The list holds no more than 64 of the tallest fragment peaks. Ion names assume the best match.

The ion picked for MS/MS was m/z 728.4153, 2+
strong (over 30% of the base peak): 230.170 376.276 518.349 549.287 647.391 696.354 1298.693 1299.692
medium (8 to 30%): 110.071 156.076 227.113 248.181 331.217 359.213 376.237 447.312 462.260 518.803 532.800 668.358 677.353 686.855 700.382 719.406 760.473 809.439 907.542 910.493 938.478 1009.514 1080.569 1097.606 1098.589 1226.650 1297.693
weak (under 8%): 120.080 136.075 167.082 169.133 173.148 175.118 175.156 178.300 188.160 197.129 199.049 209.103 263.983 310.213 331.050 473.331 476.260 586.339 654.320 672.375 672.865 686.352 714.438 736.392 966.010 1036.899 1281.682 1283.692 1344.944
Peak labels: y1 (376.28) | y2 (447.31) | y3 (518.35) | y4 (647.39) | y5 (760.47) | y6 (907.54) | y7 (1097.61) | b1 (359.21) | b2 (549.29) | b3 (696.35) | b4 (809.44) | b5 (938.48) | b6 (1009.51) | a1 (331.22) | a3 (668.36) | parent-H2O²⁺ (719.41) | imm F (120.08) | tag ion (230.17)
Peptide matches: {"[TMT6plex]-EW[Trp->Kynurenin]FLEAAK[TMT6plex]": "90%"}
Formula: C63[13C]8H108N12[15N]2O18
Precursor mass error: -1.0 ppm
Matched intensity: 54%
Bond coverage: 7 of 7

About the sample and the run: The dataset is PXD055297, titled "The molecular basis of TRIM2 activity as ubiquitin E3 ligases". Species listed for the study: Homo sapiens and Mus musculus. Sample details: method: TMT isobaric labelling, high pH reversed-phase fractionation, nanoLC-MS/MS DDA; fraction: fraction 3. Digestion of the proteins employed trypsin. Fragmentation mode: HCD.